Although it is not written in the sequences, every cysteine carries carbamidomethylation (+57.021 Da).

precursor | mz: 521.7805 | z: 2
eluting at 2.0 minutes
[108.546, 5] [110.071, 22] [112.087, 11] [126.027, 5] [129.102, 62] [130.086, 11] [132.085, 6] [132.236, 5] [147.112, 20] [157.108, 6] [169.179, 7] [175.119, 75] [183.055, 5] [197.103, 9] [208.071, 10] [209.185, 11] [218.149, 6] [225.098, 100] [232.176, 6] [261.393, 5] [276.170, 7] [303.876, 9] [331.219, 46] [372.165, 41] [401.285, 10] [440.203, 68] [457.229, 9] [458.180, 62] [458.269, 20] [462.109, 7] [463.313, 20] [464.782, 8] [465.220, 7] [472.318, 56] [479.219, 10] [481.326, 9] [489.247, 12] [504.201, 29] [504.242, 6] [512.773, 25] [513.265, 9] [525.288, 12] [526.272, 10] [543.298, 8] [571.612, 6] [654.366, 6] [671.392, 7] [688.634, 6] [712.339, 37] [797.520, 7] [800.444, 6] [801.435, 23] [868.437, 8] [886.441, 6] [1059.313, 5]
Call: SHFKPDRR (confidence 0.98)
Calculated monoisotopic mass: 1041.5468 Da
Mass error: -0.3 ppm
Share of listed intensity explained: 47%
Bond coverage: 5 of 7
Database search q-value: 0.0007
Protein: Secernin-3 (SCRN3, Q0VDG4)
Observed mass: 1041.546 Da
What each peak is:
* 110.071 = imm H
* 112.087 = imm R-NH3
* 157.108 = y1-H2O
* 175.119 = y1
* 197.103 = a2
* 225.098 = b2
* 276.170 = internal FK
* 331.219 = y2
* 372.165 = b3
* 512.773 = precursor-H2O++
* 513.265 = precursor-NH3++
* 525.288 = y4-H2O
* 526.272 = y4-NH3
* 543.298 = y4
* 654.366 = y5-NH3
* 671.392 = y5
* 712.339 = b6
* 800.444 = y6-H2O
* 801.435 = y6-NH3
* 868.437 = b7

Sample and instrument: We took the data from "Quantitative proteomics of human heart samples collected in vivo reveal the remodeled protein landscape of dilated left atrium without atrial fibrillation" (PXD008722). Source species: Homo sapiens. The proteins were cleaved with trypsin. Acquisition: HCD on Q Exactive.